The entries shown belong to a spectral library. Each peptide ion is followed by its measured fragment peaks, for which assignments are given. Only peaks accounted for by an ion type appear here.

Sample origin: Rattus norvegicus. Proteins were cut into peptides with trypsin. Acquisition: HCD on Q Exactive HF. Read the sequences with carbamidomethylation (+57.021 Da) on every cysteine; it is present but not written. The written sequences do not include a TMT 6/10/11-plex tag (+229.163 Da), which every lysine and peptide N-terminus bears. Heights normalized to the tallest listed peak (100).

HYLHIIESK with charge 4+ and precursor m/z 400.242
1) (102.055, 12%) immonium E
2) (110.072, 100%) immonium H
3) (136.076, 6%) immonium Y
4) (184.119, 2%) b1++
5) (223.155, 7%) y2-H2O++
6) (230.171, 21%) whole tag
7) (232.158, 3%) y2++
8) (251.151, 5%) internal LH
9) (260.818, 2%) b4+++
10) (322.194, 1%) b3++
11) (367.230, 11%) b1+
12) (376.276, 41%) y1+
13) (390.721, 58%) b4++
14) (414.214, 3%) internal YLH
15) (447.266, 8%) b5++
16) (463.308, 46%) y2+
17) (502.301, 2%) a2+
18) (530.294, 13%) b2+
19) (574.340, 20%) y3-H2O+
20) (592.351, 29%) y3+
21) (615.383, 3%) a3+
22) (643.377, 51%) b3+
23) (705.442, 3%) y4+
24) (780.434, 13%) b4+
ID confidence: confident, 99%

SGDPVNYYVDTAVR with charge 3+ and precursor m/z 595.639
1) (136.076, 100%) immonium Y
2) (175.119, 25%) y1+
3) (230.171, 47%) whole tag
4) (446.274, 32%) y4+
5) (489.251, 83%) b3+
6) (561.299, 34%) y5+
7) (586.303, 50%) b4+
8) (657.381, 11%) a5+
9) (660.368, 50%) y6+
10) (685.374, 29%) b5+
11) (799.417, 40%) b6+
12) (823.431, 39%) y7+
13) (962.472, 11%) b7+
14) (986.495, 13%) y8+
15) (1100.533, 16%) y9+
ID confidence: confident, 99%